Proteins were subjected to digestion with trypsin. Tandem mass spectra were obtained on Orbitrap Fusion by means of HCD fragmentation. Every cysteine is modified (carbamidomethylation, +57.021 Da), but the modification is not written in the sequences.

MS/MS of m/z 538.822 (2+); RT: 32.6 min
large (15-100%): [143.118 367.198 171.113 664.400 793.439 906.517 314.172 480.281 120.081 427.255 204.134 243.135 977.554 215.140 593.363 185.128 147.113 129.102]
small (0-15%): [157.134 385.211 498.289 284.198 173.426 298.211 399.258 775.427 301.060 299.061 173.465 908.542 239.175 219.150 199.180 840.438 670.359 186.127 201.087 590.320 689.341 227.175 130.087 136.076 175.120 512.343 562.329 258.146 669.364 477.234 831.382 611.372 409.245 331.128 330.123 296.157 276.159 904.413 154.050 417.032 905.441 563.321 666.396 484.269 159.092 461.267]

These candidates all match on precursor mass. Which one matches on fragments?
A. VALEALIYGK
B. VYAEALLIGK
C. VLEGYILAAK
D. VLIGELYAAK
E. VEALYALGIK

A fits best.

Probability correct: 99%
Identified fragments:
147.113 → y1 +K
204.134 → y2 +G
367.198 → y3 +Y
480.281 → y4 +I
593.363 → y5 +L
664.400 → y6 +A
793.439 → y7 +E
906.517 → y8 +L
977.554 → y9 +A
171.113 → b2 +VA
284.198 → b3 +L
484.269 → b5 +EA
129.102 → y1-H2O
130.087 → y1-NH3
775.427 → y7-H2O
143.118 → a2
157.134 → internal-AL-CO
185.128 → internal-AL
199.180 → internal-LI-CO
201.087 → internal-EA
215.140 → internal-LE-CO
227.175 → internal-LI
243.135 → internal-LE
296.157 → internal-ALE-H2O
298.211 → internal-ALI
314.172 → internal-ALE
427.255 → internal-LEAL
136.076 → imm Y